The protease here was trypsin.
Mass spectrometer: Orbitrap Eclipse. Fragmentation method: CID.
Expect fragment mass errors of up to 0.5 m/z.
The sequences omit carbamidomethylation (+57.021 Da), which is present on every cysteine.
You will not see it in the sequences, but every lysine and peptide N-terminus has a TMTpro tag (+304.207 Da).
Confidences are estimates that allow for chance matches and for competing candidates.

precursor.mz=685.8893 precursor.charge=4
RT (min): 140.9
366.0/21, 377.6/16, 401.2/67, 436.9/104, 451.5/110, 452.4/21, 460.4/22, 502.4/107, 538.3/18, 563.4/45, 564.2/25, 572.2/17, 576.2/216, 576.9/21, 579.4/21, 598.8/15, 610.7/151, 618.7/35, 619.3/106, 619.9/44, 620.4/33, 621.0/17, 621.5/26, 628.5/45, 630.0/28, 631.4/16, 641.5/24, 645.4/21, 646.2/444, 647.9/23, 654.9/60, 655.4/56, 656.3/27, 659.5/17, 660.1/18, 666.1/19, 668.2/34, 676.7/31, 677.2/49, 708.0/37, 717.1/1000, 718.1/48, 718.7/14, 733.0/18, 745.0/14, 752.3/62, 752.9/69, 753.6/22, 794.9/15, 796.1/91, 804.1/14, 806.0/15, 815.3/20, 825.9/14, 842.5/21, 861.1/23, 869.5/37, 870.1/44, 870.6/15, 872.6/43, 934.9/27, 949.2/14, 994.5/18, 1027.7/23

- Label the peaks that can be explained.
  451.5,y(1)
579.4,y(2)
717.1,y(11)^2
796.1,y(13)^2
869.5,y(14)^2
872.6,b(6)
436.9,b(6)^2
502.4,b(7)^2
576.2,b(8)^2
619.3,b(9)^2
646.2,b(10)-18^2
452.4,y(1) iso1

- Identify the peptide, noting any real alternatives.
  - INVVAAMFSAPPFPAAVSSQK - 99%

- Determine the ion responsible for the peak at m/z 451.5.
  m/z 451.5 is due to y(1), that is, the last residue (K), charge 1+.

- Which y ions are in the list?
  y1, y2, y11, y13 and y14.

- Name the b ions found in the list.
  b6, b7, b8 and b9.

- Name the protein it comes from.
  PH and SEC7 domain-containing protein 1 (Psd, Q5DTT2), residues 864 to 884.